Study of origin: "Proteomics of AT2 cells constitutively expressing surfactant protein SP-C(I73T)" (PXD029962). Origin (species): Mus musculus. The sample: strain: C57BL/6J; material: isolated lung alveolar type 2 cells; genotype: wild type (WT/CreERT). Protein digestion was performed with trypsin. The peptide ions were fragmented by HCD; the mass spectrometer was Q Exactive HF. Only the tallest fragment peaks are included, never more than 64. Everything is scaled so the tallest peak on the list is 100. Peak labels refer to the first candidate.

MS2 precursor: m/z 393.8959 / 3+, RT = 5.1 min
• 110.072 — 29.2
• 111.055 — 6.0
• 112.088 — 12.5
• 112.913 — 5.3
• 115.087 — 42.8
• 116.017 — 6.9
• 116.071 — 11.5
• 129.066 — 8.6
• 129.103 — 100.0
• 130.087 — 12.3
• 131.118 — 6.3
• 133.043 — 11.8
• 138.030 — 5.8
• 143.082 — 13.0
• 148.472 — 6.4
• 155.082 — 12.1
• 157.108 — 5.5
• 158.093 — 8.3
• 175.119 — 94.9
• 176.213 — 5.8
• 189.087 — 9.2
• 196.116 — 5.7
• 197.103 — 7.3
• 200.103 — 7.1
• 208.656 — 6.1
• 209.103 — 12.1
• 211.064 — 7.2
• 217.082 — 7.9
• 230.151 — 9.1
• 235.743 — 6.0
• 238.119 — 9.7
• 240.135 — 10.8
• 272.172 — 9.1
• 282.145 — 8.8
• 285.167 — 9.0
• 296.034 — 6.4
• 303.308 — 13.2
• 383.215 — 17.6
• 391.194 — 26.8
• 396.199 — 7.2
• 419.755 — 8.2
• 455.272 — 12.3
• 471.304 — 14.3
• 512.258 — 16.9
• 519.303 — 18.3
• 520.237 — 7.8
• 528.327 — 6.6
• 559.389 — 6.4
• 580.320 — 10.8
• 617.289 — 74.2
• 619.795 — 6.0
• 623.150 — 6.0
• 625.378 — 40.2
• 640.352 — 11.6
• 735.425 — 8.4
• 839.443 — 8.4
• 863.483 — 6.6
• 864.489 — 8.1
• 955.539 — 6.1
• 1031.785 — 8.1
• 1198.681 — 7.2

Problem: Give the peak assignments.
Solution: {"imm(R-17)": 112.088, "a2": 115.087, "b2": 143.082, "y1-18": 157.108, "y1-17": 158.093, "y1": 175.119, "internal-AGR": 285.167, "y8^2": 419.755, "y9^2": 455.272, "y4": 471.304, "y10^2": 519.303, "y5": 528.327, "y6": 625.378}

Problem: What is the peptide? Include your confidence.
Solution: {"AAQAGRPGPAKR": "99%"}

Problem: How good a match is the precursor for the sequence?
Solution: A theoretical m/z of 393.8950 puts the error at +2.2 ppm.

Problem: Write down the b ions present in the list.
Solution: b2.

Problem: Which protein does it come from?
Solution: Serine/threonine-protein kinase VRK1 (Vrk1, Q80X41), residues 6 to 17.

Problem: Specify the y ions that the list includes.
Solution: y1, y4, y5, y6, y8, y9 and y10.